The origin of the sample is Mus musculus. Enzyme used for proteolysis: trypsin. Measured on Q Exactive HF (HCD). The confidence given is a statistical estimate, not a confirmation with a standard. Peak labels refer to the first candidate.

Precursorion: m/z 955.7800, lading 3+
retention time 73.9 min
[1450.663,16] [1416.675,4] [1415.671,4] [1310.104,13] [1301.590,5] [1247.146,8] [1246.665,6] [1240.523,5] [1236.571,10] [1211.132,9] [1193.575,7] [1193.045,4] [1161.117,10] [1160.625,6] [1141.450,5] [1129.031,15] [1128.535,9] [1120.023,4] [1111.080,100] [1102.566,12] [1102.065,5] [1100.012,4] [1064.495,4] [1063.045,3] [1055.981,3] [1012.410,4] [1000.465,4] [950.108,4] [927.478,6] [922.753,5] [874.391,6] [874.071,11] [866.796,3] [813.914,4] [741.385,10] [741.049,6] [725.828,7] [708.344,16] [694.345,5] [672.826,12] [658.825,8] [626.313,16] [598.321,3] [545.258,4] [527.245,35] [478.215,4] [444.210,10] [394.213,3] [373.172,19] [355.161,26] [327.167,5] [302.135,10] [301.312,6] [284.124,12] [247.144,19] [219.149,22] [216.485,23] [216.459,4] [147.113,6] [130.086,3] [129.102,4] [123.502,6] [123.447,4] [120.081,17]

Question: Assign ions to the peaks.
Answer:
| m/z | ion |
|---|---|
| 147.113 | y1 +K |
| 478.215 | y4 +ESD |
| 1012.410 | y8 |
| 1141.450 | y9 +E |
| 1240.523 | y10 +V |
| 1450.663 | y12 +PL |
| 725.828 | y12^2+ |
| 1000.465 | y17^2+ |
| 1064.495 | y18^2+ +Q |
| 1100.012 | y19^2+ +A |
| 1128.535 | y20^2+ +G |
| 1193.045 | y21^2+ +E |
| 1236.571 | y22^2+ +S |
| 1310.104 | y23^2+ +F |
| 922.753 | y24^3+ +F |
| 247.144 | b2 +VF |
| 394.213 | b3 +F |
| 672.826 | b12^2+ |
| 1415.671 | b13 +A |
| 708.344 | b13^2+ |
| 927.478 | b17^2+ |
| 129.102 | y1-18 |
| 130.086 | y1-17 |
| 1055.981 | y18-17^2+ |
| 1120.023 | y20-17^2+ |
| 1301.590 | y23-17^2+ |
| 219.149 | a2 |
| 950.108 | p-17^3+ |
| 120.081 | imm F |
| 1129.031 | y20^2+ M+1 |
| 1416.675 | b13 M+1 |

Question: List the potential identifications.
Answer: VFFSEGAQANRHAPLVEFEEEESDK
Chance of being right: 99%